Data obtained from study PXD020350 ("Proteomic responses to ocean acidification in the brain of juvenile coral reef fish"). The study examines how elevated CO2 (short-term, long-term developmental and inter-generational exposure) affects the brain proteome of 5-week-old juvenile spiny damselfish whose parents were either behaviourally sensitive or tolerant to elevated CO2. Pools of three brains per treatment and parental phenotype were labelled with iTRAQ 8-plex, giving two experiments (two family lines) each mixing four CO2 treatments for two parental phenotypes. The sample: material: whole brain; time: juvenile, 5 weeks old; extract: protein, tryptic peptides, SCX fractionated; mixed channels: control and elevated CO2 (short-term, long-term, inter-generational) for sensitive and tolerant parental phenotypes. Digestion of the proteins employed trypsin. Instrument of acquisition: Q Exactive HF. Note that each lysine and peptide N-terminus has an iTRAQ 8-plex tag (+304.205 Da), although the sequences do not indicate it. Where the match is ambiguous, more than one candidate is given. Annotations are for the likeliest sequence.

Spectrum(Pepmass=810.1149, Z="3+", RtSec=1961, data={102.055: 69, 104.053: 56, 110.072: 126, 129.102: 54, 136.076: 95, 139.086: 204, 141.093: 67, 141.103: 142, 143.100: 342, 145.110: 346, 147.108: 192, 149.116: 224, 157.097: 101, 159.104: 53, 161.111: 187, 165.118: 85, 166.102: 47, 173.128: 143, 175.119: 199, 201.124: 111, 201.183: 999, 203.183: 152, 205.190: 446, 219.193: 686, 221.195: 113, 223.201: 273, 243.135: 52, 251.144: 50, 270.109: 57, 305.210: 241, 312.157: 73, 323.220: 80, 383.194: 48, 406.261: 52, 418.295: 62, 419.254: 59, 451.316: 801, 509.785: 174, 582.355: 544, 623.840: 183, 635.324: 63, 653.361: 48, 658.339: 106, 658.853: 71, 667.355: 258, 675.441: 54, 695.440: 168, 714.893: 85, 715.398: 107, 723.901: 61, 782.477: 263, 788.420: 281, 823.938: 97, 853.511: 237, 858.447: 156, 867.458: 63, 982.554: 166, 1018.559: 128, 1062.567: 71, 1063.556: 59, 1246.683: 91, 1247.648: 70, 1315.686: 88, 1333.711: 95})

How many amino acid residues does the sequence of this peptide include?
A total of 16 residues.

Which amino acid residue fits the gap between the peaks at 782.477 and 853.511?
It works out to 71.034, which fits alanine (A) (residue mass 71.037).

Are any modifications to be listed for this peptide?
Modifications to report: none.

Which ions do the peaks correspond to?
102.055: E immonium
104.053: M immonium
305.210: tag ion
406.261: b1
451.316: y1
509.785: b6(2+)
582.355: y2
623.840: b8(2+)
658.853: b9-NH3(2+)
667.355: b9(2+)
675.441: b3
695.440: y3
714.893: b10-H2O(2+)
715.398: b10-NH3(2+)
723.901: b10(2+)
782.477: y4
788.420: b11(2+)
823.938: b12(2+)
853.511: y5
858.447: b13-H2O(2+)
867.458: b13(2+)
982.554: y6
1018.559: b6
1246.683: b8
1315.686: b9-H2O
1333.711: b9

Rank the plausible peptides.
TIRPMDVESIEASLMK
Confidence: 99%

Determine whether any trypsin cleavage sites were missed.
No missed sites.

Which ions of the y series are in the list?
y1, y2, y3, y4, y5 and y6.

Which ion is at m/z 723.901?
It is b10(2+) at m/z 723.901: the first 10 residues (TIRPMDVESI), charge 2+.